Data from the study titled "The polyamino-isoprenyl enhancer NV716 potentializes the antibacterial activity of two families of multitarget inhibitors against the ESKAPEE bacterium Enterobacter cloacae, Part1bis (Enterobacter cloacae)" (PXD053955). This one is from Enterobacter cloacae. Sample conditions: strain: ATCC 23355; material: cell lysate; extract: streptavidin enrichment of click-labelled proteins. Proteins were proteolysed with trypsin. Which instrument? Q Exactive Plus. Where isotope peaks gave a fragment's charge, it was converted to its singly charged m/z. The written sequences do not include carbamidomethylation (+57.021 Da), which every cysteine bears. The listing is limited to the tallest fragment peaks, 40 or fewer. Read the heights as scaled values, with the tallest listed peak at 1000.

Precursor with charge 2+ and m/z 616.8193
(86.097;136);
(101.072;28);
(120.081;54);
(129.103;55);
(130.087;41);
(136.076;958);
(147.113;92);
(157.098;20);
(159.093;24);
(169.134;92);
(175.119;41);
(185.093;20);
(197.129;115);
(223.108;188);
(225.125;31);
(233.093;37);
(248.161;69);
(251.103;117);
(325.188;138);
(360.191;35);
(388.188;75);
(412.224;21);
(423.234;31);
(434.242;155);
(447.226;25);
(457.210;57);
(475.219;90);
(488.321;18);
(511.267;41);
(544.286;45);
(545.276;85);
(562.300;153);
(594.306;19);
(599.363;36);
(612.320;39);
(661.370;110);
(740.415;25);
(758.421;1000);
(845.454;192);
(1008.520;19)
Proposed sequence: [-17.0265]-QLYSPVQWTK
Confidence: 99%
PTMs: cyclisation to pyroglutamate on the N-terminus; Elemental formula: C59H85N13O16; Calculated mass: 1231.6237 Da; Error: +0.3 ppm; Matched intensity: 94%; Cleavages seen: 8 of 9; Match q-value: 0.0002; Residues whose order the peaks leave open: Q1-L2
Identified fragments:
* 86.097 = imm(L/I)
* 101.072 = imm(Q)
* 129.103 = y1-H2O
* 130.087 = y1-NH3
* 136.076 = imm(Y)
* 147.113 = y1
* 157.098 = int SP-CO
* 159.093 = imm(W)
* 185.093 = int SP
* 197.129 = a2
* 223.108 = int YS-CO
* 225.125 = b2
* 233.093 = int YS-H2O
* 248.161 = y2
* 251.103 = int YS
* 325.188 = int PVQ
* 360.191 = a3
* 388.188 = b3
* 412.224 = int SPVQ
* 423.234 = y7^2
* 434.242 = y3
* 447.226 = a4
* 457.210 = b4-H2O
* 475.219 = b4
* 511.267 = int PVQW
* 544.286 = y4-H2O
* 545.276 = y4-NH3
* 562.300 = y4
* 612.320 = int PVQWT
* 661.370 = y5
* 740.415 = y6-H2O
* 758.421 = y6
* 845.454 = y7
* 1008.520 = y8